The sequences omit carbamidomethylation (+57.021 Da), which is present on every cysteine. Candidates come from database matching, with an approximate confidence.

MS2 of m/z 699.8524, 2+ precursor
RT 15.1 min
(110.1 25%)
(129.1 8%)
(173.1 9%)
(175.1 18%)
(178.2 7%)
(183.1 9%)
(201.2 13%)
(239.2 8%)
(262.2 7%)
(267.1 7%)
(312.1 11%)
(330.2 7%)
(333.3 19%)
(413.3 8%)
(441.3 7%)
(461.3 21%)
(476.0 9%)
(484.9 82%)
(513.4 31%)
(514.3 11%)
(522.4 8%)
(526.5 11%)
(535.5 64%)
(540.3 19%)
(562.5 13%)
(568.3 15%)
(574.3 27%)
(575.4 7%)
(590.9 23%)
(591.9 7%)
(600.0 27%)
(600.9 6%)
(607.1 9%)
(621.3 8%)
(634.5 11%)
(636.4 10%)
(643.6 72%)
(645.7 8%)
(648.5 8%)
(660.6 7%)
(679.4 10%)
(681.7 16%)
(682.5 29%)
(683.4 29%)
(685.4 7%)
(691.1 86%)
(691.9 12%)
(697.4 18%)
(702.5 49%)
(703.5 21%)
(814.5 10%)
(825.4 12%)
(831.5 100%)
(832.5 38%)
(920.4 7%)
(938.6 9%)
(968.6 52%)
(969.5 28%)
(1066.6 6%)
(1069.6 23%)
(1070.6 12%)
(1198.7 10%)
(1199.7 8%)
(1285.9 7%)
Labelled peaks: 175.1 = y1 +R, 262.2 = y2 +S, 333.3 = y3 +A, 461.3 = y4 +Q, 574.3 = y5 +L, 702.5 = y6 +Q, 831.5 = y7 +E, 968.6 = y8 +H, 484.9 = y8^2, 1069.6 = y9 +T, 535.5 = y9^2, 1198.7 = y10 +E, 600.0 = y10^2, 1285.9 = y11 +S, 643.6 = y11^2, 201.2 = b2 +LS, 330.2 = b3 +E, 568.3 = b5 +TH, 697.4 = b6 +E, 825.4 = b7 +Q, 938.6 = b8 +L, 1066.6 = b9 +Q, 685.4 = y6-NH3, 814.5 = y7-NH3, 526.5 = y9-H2O^2, 590.9 = y10-H2O^2, 312.1 = b3-H2O, 413.3 = b4-H2O, 679.4 = b6-H2O, 173.1 = a2, 540.3 = a5, 691.1 = p-H2O^2, 110.1 = immonium H, 575.4 = y5 13C, 703.5 = y6 13C, 832.5 = y7 13C, 969.5 = y8 13C, 1070.6 = y9 13C, 1199.7 = y10 13C
Proposed sequence: LSETHEQLQASR
Reliability: 99%
Molecular formula: C57H95N19O22 | Explained intensity: 78% | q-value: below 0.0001 | Taxon: Toxoplasma gondii | Observed mass: 1397.690 Da

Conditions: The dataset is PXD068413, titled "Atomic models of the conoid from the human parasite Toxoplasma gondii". The sample was sourced from Toxoplasma gondii. Cryo-EM structures of the Toxoplasma gondii conoid complexes were determined and conoid proteins identified. Proteomics of isolated conoid preparations (gel-separated, pooled sections) supported protein identification; a single run is deposited. Enzyme: trypsin. The measurements were made on Orbitrap Eclipse. MS2 resolution: low (0.5 m/z tolerance).